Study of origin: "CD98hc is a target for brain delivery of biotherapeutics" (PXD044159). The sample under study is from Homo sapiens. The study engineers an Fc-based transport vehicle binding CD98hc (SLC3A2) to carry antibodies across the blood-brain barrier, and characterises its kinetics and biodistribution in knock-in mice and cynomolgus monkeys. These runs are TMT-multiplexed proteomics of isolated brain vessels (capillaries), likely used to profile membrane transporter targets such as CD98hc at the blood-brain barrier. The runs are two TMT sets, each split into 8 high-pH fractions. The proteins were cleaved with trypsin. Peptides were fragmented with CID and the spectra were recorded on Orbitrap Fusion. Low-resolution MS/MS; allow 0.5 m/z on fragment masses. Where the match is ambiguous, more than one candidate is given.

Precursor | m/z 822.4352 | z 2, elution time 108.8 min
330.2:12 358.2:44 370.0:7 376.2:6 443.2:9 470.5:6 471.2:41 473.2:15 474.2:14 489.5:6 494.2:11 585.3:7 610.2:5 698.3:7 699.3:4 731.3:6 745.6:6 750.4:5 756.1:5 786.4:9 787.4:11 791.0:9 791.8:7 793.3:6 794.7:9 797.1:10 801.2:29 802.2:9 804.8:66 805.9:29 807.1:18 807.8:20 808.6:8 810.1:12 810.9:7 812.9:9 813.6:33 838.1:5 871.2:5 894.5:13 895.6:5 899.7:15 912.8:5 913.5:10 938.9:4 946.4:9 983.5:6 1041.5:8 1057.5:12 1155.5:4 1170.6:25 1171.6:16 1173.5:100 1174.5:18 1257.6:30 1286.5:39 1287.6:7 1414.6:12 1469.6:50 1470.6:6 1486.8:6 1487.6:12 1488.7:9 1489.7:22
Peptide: [TMT6plex]-QLPYYYLSPDR 99%
Formula: C75[13C]4H115N16[15N]O21
Error: +0.0 ppm
Cleavages seen: 8 of 10
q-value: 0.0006
Neutral mass: 1642.856 Da
Stretches of unproven order: P3-Y4, P9-D10
Fragment ions: 330.2 [a1], 358.2 [b1], 370.0 [y3-NH3], 443.2 [a2], 471.2 [b2], 731.3 [b4], 750.4 [y6], 813.6 [p-H2O++], 894.5 [b5], 895.6 [b5 isotope], 913.5 [y7], 1057.5 [b6], 1155.5 [y9-H2O], 1170.6 [b7], 1171.6 [b7 isotope], 1173.5 [y9], 1174.5 [y9 isotope], 1257.6 [b8], 1286.5 [y10], 1287.6 [y10 isotope], 1469.6 [b10], 1470.6 [b10 isotope]